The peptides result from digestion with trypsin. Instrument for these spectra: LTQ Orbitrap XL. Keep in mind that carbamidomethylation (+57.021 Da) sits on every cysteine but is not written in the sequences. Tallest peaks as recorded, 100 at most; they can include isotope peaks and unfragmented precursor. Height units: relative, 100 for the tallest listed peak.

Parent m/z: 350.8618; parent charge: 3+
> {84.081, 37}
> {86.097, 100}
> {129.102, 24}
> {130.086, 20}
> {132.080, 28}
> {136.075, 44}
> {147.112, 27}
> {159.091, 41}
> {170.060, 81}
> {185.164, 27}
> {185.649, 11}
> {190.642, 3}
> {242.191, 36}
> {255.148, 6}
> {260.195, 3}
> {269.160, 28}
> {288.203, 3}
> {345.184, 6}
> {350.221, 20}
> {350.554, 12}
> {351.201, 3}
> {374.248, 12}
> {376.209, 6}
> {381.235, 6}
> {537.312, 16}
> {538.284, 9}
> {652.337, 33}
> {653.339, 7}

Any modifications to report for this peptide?
No modifications to list.

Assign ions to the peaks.
86.097	immonium L/I
136.075	immonium Y
159.091	immonium W
84.081	immonium K-NH3
652.337	y5
269.160	y4++
147.112	y1
129.102	y1-H2O
130.086	y1-NH3
537.312	y4
374.248	y3
653.339	y5 13C
376.209	y6++
345.184	precursor-NH3+++

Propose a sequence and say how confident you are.
- WLVDYARK 99%

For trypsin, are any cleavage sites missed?
1, namely after R7.

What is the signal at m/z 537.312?
m/z 537.312 = y4; the last 4 residues (YARK), charge 1+.